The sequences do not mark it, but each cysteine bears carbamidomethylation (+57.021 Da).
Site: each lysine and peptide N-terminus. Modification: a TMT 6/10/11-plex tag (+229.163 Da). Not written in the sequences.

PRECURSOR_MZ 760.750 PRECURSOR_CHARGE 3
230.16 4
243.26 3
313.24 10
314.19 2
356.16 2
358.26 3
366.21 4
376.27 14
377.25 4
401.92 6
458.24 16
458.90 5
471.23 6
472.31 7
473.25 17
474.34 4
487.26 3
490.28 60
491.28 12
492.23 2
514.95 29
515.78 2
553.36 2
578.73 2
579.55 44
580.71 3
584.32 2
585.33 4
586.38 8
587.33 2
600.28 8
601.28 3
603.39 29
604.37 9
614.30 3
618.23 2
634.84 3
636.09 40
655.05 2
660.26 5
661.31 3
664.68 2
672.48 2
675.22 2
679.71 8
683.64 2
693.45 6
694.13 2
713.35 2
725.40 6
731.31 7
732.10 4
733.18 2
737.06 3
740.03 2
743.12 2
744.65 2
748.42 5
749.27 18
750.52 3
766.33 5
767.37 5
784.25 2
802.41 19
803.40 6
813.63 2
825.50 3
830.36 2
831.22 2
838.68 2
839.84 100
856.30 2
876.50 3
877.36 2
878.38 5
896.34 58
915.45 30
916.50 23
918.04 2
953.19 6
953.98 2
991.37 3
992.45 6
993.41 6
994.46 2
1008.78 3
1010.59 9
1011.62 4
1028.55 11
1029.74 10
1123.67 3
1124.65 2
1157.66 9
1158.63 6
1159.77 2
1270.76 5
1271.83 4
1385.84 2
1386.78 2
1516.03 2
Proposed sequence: CGNVAAILELDEYLNK
How sure: 0.99
Close rivals: none
Mods: only the fixed ones | Monoisotopic mass: 2279.2237 Da | Backbone bonds with an ion: 11 of 15 | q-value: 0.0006 | Protein: Serine/threonine-protein phosphatase (PAPYR_9481, A0ABQ8UBW1) | Position in protein: 271-286 | Organism: Paratrimastix pyriformis | Order not shown by the fragments: C1-V4, E12-Y13
Ions assigned: y1-H2O at 358.26, y1 at 376.27, y1 13C at 377.25, b7 2+ at 458.24, y2-H2O at 472.31, y2-NH3 at 473.25, y2-NH3 13C at 474.34, y2 at 490.28, y2 13C at 491.28, b8 2+ at 514.95, b9 2+ at 579.55, y3-NH3 at 586.38, y3-NH3 13C at 587.33, y3 at 603.39, y3 13C at 604.37, b10 2+ at 636.09, b4 at 660.26, b4 13C at 661.31, b11 2+ at 693.45, b5 at 731.31, y4-H2O at 748.42, b6 at 802.41, b6 13C at 803.40, b13 2+ at 839.84, b14 2+ at 896.34, b7 at 915.45, b15 2+ at 953.19, y6-H2O at 992.45, y6 or b8-H2O at 1010.59, b8 at 1028.55, y7 at 1123.67, y7 13C at 1124.65, b9 at 1157.66, b9 13C at 1158.63, b10 at 1270.76, b10 13C at 1271.83

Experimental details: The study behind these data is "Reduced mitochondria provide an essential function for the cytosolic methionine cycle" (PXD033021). The material is from Paratrimastix pyriformis. Digestion was done with trypsin. The spectra come from Orbitrap Fusion, and fragmentation was by CID. Low-resolution MS/MS; allow 0.5 m/z on fragment masses.